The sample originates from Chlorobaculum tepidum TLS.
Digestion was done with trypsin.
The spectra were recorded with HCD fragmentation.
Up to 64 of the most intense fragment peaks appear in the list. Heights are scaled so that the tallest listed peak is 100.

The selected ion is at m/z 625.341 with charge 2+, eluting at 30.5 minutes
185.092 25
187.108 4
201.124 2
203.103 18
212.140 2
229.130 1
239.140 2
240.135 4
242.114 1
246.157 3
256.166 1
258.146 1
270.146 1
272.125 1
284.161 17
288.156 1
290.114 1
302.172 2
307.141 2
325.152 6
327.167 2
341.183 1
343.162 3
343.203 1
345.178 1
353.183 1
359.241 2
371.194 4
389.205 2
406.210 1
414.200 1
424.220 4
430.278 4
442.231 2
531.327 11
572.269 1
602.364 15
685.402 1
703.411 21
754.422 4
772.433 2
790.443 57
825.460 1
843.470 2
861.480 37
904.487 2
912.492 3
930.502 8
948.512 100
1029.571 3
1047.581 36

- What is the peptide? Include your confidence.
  {"TTVSASTATAIAR": "99%"}

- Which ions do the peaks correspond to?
  y2+ (246.157) | y3+ (359.241) | y4+ (430.278) | y5+ (531.327) | y6+ (602.364) | y7+ (703.411) | y8+ (790.443) | y9+ (861.480) | y10+ (948.512) | y11+ (1047.581) | b2+ (203.103) | b3+ (302.172) | b4+ (389.205) | y2-NH3+ (229.130) | y7-H2O+ (685.402) | y7-H2O++ (343.203) | y8-H2O+ (772.433) | y9-H2O+ (843.470) | y10-H2O+ (930.502) | y11-H2O+ (1029.571) | b2-H2O+ (185.092) | b3-H2O+ (284.161) | b4-H2O+ (371.194) | b5-H2O+ (442.231) | internal VS (187.108) | internal TV (201.124) | internal VSA-H2O (240.135) | internal AIA (256.166) | internal VSA (258.146) | internal TVS-H2O (270.146) | internal TVS (288.156) | internal VSAS (345.178)